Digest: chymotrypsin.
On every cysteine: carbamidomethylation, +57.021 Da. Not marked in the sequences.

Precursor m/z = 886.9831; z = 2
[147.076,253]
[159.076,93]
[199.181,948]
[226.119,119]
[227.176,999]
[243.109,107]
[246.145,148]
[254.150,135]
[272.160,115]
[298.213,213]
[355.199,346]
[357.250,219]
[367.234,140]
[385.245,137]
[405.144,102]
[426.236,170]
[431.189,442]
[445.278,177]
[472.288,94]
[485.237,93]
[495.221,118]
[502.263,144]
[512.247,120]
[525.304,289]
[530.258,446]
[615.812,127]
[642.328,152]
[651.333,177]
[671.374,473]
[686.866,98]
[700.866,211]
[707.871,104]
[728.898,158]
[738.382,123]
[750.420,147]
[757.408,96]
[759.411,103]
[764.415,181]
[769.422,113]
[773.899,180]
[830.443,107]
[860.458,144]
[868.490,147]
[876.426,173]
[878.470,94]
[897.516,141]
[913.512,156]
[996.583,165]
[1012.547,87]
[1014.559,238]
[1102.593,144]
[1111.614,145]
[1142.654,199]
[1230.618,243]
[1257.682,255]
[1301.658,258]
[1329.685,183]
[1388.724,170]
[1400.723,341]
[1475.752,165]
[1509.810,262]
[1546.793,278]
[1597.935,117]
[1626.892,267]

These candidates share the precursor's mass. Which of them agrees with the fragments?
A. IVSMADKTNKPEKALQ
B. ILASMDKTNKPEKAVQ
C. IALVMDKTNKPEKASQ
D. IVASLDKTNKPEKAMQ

ILASMDKTNKPEKAVQ, choice B. Looking at matched b and y ions, we get 5 for A, 23 for B, 6 for C and 3 for D.

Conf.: firm
Assignments: y1 (147.076); internal AS (159.076); a2 (199.181); b2 (227.176); y2 (246.145); internal LAS-H2O (254.150); internal LAS (272.160); b3 (298.213); internal KPE (355.199); a4 (357.250); b4-H2O (367.234); b4 (385.245); internal ASMD (405.144); internal PEKA (426.236); y4 (445.278); internal KTNK (472.288); internal PEKAV (525.304); y6 (671.374); b13^2 (728.898); y13^2 (738.382); b7 (759.411); b14^2 (764.415); y14^2 (773.899); y15^2 (830.443); b8 (860.458); precursor-NH3^2 (878.470); y8 (913.512); y9 (1014.559); b10 (1102.593); y10 (1142.654); y11 (1257.682); y12 (1388.724); y13 (1475.752); b14-H2O (1509.810); y14 (1546.793); b15 (1626.892)